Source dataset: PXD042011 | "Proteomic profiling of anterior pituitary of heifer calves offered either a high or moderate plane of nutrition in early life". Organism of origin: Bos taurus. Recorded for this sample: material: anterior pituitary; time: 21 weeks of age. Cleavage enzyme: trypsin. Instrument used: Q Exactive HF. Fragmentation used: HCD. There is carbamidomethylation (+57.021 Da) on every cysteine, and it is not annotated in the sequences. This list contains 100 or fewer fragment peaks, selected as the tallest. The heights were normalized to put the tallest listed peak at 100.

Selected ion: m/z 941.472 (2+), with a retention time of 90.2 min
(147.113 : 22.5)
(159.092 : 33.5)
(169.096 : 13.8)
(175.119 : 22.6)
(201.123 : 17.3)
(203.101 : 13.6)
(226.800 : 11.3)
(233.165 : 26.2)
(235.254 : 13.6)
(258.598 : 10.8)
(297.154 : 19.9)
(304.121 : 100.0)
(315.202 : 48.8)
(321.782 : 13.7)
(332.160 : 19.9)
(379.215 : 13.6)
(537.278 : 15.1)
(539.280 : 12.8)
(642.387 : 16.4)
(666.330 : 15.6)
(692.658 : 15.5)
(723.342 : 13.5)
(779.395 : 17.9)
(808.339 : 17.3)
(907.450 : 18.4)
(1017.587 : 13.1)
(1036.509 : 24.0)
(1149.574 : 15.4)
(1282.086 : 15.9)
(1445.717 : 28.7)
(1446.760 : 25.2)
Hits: {"TTFSPAQLEQLESAFGR": 0.99}
PTMs: none
Formula: C83H128N22O28
Monoisotopic mass: 1880.9268 Da
Source protein: Homeobox protein prophet of Pit-1 (PROP1, Q8MJI9)
Protein positions: 74-90
Observed mass: 1880.929 Da
Fragment annotation: y1 175.119; b2 203.101; internal PAQ 297.154; b3-H2O 332.160; y3 379.215; y5 537.278; internal PAQLE 539.280; y6 666.330; y7 779.395; y8 907.450; y9 1036.509; y10 1149.574; y13 1445.717